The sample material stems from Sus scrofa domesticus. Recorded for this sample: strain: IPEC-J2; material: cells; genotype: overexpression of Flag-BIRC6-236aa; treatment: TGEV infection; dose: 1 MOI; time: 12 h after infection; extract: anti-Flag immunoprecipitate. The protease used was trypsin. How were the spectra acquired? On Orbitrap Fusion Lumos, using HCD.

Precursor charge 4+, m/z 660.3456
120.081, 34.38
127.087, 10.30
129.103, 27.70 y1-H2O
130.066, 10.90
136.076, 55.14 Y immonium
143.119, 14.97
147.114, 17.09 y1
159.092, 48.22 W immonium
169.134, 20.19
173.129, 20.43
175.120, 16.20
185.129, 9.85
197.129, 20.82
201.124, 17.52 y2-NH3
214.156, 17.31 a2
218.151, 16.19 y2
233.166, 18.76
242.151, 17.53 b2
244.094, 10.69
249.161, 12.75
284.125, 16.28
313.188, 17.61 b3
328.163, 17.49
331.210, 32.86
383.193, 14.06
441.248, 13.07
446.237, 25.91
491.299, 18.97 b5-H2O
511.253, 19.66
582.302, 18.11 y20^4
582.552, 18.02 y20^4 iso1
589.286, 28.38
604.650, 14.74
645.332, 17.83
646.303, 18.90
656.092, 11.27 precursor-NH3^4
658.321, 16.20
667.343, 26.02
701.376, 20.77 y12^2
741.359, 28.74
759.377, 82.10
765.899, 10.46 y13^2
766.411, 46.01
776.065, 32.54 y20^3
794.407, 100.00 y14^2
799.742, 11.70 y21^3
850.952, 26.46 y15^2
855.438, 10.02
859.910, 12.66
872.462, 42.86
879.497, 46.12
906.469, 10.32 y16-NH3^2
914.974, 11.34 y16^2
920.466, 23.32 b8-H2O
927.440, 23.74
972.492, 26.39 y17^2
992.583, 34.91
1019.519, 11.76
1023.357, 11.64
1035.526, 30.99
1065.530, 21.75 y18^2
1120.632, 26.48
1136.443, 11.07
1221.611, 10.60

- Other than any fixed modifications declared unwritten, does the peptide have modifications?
  Nope.

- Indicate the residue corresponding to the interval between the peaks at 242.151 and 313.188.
  The interval measures 71.037 and matches alanine (A), residue mass 71.037.

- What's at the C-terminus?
  K (lysine).

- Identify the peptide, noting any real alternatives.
  1. QLAPVWDQLGEAYKDHEDIVIAK, probability 99%